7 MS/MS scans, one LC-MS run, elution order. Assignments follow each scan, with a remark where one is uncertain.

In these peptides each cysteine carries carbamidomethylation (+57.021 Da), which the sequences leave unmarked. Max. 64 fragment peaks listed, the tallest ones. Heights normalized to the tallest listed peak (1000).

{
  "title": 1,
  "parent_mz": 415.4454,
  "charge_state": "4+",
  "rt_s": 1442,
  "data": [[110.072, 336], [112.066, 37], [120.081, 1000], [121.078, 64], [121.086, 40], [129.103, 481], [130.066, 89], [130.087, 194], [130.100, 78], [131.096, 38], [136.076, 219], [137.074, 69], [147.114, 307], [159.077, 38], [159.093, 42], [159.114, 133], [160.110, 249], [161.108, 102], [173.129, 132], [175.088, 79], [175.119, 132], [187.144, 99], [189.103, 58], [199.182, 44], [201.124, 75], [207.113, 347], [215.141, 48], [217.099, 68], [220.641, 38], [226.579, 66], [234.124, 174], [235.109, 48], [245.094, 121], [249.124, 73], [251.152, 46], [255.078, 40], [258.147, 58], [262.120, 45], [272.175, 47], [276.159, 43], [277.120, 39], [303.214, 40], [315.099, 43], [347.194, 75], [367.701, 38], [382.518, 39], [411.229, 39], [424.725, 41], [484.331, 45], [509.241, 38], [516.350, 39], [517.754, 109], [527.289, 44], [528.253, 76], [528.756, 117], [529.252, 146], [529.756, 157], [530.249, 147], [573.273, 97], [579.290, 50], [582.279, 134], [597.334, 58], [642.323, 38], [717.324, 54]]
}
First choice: NFSFEDANHHIAEK - almost certain, 99%
Marked peaks: 110.072: immonium H, 120.081: immonium F, 121.086: immonium F isotope, 129.103: y1-18, 130.087: y1-17, 147.114: y1, 207.113: internal FS-28, 217.099: internal FS-18, 234.124: a2, 235.109: internal FS, 245.094: b2-17, 249.124: internal FE-28, 251.152: internal HI, 258.147: y2-18, 262.120: b2, 276.159: y2, 277.120: internal FE, 347.194: y3, 367.701: y6^2, 424.725: y7^2, 509.241: y9-17^2, 517.754: y9^2, 573.273: y10-18^2, 582.279: y10^2, 597.334: y5

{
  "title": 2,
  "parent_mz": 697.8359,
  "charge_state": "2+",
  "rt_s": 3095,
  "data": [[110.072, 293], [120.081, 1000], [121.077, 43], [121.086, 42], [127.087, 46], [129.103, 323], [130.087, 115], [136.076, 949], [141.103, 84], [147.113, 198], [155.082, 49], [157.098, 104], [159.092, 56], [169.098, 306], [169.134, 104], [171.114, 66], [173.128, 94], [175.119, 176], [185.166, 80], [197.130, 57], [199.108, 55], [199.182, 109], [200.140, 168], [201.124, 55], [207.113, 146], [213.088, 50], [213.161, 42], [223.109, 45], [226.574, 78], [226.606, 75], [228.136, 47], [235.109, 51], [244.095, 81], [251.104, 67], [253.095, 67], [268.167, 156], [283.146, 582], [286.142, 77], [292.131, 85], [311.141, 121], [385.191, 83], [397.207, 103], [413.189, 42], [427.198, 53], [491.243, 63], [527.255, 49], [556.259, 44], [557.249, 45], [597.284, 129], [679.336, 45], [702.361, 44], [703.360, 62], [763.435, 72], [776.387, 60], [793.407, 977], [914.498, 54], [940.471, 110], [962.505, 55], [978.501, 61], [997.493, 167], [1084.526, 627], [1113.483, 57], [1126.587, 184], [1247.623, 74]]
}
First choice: FYSGFPVYCVR - almost certain, 99%
Marked peaks: 120.081: immonium F, 121.086: immonium F isotope, 136.076: immonium Y, 169.134: internal PV-28, 175.119: y1, 197.130: internal PV, 223.109: internal YS-28, 251.104: internal YS, 283.146: a2, 292.131: internal SGF, 311.141: b2, 397.207: y6^2, 597.284: y4, 776.387: y6-17, 793.407: y6, 940.471: y7, 997.493: y8, 1084.526: y9

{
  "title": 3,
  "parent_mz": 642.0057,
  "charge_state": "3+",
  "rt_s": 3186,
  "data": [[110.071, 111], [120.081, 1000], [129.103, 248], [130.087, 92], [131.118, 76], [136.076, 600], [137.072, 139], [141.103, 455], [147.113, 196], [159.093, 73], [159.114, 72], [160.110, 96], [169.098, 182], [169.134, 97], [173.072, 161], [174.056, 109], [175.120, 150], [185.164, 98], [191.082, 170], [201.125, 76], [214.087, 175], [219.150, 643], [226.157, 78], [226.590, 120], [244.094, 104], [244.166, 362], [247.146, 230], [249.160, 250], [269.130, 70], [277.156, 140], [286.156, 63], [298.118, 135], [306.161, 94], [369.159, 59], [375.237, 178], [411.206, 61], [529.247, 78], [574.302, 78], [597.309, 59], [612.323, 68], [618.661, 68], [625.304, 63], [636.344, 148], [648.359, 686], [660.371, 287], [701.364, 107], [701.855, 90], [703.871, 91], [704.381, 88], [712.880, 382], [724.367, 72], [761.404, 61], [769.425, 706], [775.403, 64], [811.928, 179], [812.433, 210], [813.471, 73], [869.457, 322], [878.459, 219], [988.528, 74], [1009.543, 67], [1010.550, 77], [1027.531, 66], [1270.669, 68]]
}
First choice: FVYLMGADDVNVDKIPK - highly likely, 90%
Marked peaks: 120.081: immonium F, 129.103: y1-18, 130.087: y1-17, 136.076: immonium Y, 147.113: y1, 219.150: a2, 226.157: y2-18, 244.094: internal GAD, 244.166: y2, 247.146: b2, 701.364: y13^2, 813.471: y7, 1010.550: y9-17, 1270.669: y12

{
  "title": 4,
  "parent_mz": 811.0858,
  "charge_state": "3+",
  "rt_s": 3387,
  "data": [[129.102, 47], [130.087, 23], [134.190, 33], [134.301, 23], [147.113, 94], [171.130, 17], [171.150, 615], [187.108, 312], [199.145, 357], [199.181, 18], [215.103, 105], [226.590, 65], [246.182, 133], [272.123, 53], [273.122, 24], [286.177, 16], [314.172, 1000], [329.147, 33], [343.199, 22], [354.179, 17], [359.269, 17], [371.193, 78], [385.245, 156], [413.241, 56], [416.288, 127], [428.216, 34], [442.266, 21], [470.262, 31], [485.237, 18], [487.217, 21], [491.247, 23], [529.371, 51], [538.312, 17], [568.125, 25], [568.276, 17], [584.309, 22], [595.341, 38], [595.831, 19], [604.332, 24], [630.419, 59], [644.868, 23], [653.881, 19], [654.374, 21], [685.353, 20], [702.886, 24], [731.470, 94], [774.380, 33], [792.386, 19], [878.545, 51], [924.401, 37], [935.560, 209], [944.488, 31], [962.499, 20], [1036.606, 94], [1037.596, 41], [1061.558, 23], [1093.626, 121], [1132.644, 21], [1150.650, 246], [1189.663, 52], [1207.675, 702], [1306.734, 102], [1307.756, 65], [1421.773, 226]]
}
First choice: KDSIQPALGNASVIICCIGASEK - about even, 60% or another sequence or form - about even, 40%
Marked peaks: 129.102: y1-18, 130.087: y1-17, 147.113: y1, 491.247: y5, 604.332: y6, 924.401: y8, 962.499: b18-17^2
Probably co-isolated: VVDVGGGTGFTTLGIVK/2 at m/z 810.46, with 199.145: b2, 246.182: y2, 314.172: b3, 413.241: b4, 416.288: y4, 470.262: b5, 529.371: y5, 630.419: y6, 685.353: b8, 731.470: y7, 935.560: y9, 1036.606: y10, 1093.626: y11, 1150.650: y12, 1207.675: y13, 1306.734: y14

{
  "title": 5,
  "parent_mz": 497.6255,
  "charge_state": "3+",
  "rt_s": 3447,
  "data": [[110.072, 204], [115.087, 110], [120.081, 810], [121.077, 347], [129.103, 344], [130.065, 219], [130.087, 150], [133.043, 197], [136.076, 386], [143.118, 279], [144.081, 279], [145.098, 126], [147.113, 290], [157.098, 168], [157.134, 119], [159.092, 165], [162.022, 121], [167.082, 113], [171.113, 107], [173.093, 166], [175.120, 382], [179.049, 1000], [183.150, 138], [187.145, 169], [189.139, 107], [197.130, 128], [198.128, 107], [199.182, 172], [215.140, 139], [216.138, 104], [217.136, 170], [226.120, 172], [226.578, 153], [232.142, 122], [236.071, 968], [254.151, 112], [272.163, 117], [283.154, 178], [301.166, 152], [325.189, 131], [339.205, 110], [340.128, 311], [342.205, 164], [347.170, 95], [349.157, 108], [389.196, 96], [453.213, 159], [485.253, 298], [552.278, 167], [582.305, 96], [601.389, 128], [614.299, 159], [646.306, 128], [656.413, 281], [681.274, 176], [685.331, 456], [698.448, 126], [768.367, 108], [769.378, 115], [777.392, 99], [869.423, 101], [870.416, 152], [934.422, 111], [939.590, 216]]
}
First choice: VSDHIPQIIDLIK - highly likely, 90%
Marked peaks: 110.072: immonium H, 129.103: y1-18, 130.087: y1-17, 147.113: y1, 187.145: y3^2, 389.196: b7^2, 552.278: b5, 601.389: y5, 777.392: b7, 939.590: y8

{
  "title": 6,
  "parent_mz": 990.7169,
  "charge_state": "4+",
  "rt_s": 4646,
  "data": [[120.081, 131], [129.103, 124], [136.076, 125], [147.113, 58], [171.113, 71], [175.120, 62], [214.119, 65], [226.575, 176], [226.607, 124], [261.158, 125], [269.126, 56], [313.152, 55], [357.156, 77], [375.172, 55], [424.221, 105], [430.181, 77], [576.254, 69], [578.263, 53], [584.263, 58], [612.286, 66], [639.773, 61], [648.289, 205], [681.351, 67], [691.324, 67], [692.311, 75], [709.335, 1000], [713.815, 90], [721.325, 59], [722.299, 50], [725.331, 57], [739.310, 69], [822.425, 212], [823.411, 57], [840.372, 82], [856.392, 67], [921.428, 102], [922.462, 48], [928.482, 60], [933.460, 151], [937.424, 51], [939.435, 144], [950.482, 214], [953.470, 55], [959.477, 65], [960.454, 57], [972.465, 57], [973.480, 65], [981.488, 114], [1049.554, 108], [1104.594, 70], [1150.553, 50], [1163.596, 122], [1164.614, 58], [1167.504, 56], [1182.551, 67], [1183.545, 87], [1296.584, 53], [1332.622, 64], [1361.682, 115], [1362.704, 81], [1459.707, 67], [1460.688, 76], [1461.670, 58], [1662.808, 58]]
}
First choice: MGGTTQYTVNNQMVNATLM[+15.9949]NIADNPTNVQLPGMYNK - more likely than not, 80% or MGGTTQYTVNNQM[+15.9949]VNATLMNIADNPTNVQLPGMYNK - less likely, 10%
Marked peaks for the leading candidate: 129.103: y1-18, 136.076: immonium Y, 147.113: y1, 214.119: internal VN, 261.158: y2, 313.152: internal NPT, 357.156: internal NNQ, 375.172: internal LM[+15.9949]N, 424.221: y3, 430.181: b5-18, 576.254: b6, 612.286: y5, 681.351: y12^2, 692.311: y6-17, 709.335: y6, 722.299: b7-17, 739.310: b7, 822.425: y7, 840.372: b8, 921.428: b9-18, 933.460: y8-17, 939.435: b9, 950.482: y8, 1049.554: y9, 1163.596: y10, 1167.504: b11, 1361.682: y12

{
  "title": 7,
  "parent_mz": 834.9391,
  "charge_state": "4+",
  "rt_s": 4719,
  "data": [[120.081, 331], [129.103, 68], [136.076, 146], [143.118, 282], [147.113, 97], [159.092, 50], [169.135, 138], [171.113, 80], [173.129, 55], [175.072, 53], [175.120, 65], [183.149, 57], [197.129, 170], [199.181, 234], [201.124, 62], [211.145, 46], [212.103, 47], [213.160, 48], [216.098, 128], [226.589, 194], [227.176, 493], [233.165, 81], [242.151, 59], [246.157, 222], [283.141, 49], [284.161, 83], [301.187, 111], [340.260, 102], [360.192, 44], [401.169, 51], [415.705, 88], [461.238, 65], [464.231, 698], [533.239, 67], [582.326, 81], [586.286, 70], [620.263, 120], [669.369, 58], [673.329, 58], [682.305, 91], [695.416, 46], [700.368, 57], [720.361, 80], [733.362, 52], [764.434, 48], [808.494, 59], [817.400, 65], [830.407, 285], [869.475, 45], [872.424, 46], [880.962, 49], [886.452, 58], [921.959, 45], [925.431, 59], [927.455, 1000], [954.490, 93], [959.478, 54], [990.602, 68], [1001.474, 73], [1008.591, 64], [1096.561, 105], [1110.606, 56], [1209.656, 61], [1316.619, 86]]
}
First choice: ILIPNASVLSLSQLQCSPVSSSQPPLSGDDAR - highly likely, 90%
Marked peaks: 169.135: internal PV-28, 173.129: internal LS-28, 175.072: internal SS, 175.120: y1, 183.149: internal IP-28, 197.129: internal PV, 199.181: a2, 201.124: internal LS, 211.145: internal IP, 212.103: internal PN, 213.160: internal VL, 216.098: internal SQ, 227.176: b2, 242.151: internal QL, 246.157: y2, 283.141: internal PNA, 284.161: internal SPV, 340.260: b3, 415.705: y8^2, 464.231: y9^2, 533.239: y5, 582.326: internal PNASVL, 586.286: internal PVSSSQ, 620.263: y6, 733.362: y7, 808.494: b8, 830.407: y8, 927.455: y9, 990.602: b10-18, 1316.619: y13

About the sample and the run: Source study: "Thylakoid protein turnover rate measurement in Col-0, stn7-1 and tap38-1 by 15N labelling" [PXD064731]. Species sampled: Arabidopsis thaliana. Experimental condition: strain: Col-0; genotype: wild type; treatment: 15N metabolic labelling. Peptides were generated by digestion with trypsin. Instrument = Orbitrap Exploris 240; fragmentation = HCD.